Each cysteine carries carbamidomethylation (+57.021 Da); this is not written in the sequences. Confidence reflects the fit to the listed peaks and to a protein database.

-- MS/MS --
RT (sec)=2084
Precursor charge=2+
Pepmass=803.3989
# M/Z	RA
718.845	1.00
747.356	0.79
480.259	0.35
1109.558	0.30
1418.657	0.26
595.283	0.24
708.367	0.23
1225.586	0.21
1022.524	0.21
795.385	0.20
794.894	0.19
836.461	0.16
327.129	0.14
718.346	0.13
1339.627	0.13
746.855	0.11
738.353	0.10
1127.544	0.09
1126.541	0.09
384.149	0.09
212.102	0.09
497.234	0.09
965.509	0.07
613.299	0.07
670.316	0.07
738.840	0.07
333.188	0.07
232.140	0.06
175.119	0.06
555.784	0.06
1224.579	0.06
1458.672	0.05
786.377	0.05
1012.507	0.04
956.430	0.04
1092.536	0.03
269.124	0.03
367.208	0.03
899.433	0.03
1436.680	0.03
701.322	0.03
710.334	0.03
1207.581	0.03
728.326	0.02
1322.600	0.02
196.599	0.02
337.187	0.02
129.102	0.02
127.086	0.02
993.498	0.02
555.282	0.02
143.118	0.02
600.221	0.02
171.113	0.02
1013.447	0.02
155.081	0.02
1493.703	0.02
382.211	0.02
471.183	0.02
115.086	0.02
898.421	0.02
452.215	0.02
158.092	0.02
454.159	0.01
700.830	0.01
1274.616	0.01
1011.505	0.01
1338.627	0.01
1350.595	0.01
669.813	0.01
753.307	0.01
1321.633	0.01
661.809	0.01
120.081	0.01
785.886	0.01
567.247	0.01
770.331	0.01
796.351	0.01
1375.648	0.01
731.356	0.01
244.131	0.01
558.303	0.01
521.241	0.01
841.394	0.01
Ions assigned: y1 at 175.12, y2 at 232.14, y3 at 333.19, y4 at 480.26, y5 at 595.28, y6 at 708.37, y7 at 836.46, y8 at 965.51, y9 at 1022.52, y10 at 1109.56, y10++ at 555.28, y11 at 1224.58, y12 at 1338.63, y12++ at 669.81, y13++ at 718.35, y14++ at 746.86, b2 at 171.11, b4 at 382.21, b5 at 497.23, b8 at 770.33, b9 at 898.42, b10 at 1011.51, b11 at 1126.54, y1-NH3 at 158.09, y10-NH3 at 1092.54, y13-NH3 at 1418.66, b8-NH3 at 753.31, b10-H2O at 993.50, a2 at 143.12, int GP-CO at 127.09, int GP at 155.08, int PN at 212.10, int GPN at 269.12, int PND at 327.13, int GPND at 384.15, int PNDSG at 471.18, int PNDSGE at 600.22, F immonium at 120.08, b11 isotope at 1127.54
Sequence: LGPNDSGEKIDFTGR
Confidence in the match: very strong, 99%
Chemical formula: C68H108N20O25 | Calculated monoisotopic mass: 1604.7794 Da | Mass error: +2.4 ppm | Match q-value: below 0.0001 | Protein: Peroxisomal hydratase-dehydrogenase-epimerase (SMACR_09269, A0A8S8ZHD1) | Observed mass: 1604.783 Da | Residues whose order the peaks leave open: none

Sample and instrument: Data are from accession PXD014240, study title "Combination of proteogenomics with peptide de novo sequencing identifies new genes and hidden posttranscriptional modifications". The sample was taken from Sordaria macrospora. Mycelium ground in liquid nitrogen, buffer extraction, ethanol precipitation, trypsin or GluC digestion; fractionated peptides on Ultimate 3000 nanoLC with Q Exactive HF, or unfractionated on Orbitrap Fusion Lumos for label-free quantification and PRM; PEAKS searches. Recorded for this sample: strain: R19027 (wild type); genotype: wild type; genome: PRJNA391581; material: mycelium; time: 7 days; medium: BMM liquid medium; method: trypsin digestion, pH 8. Enzyme: trypsin.